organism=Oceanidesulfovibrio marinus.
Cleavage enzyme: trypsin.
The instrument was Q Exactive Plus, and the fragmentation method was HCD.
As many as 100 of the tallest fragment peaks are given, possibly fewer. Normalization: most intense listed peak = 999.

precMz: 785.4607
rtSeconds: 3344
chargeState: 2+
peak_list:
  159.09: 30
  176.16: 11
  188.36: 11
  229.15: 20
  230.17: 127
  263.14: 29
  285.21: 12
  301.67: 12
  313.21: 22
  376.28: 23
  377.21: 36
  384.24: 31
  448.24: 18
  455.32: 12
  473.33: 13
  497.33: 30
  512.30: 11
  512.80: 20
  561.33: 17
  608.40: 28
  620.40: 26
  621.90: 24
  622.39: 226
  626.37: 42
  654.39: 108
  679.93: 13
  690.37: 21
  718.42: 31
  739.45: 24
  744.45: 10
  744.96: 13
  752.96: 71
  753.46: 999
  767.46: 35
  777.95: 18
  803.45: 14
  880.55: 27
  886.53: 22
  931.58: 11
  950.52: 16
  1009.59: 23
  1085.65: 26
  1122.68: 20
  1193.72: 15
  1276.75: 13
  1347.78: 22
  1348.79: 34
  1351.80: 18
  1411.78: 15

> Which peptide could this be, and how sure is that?
(tmt)-M(ox)ALELFK(tmt)PF, confident, 99%

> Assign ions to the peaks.
mz,ion
753.46,prec-CH4SO²⁺
230.17,whole tag
654.39,b7²⁺
626.37,b4-CH4SO
377.21,b1
767.46,y4
384.24,b2-CH4SO
497.33,b3-CH4SO
263.14,y2
880.55,y5
620.40,y3
739.45,b5-CH4SO
1009.59,y6
886.53,b6-CH4SO
690.37,b4
1122.68,y7
448.24,b2
561.33,b3
950.52,b6
1193.72,y8
803.45,b5

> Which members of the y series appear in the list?
y2, y3, y4, y5, y6, y7 and y8.

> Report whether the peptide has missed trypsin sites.
Missed sites: 0.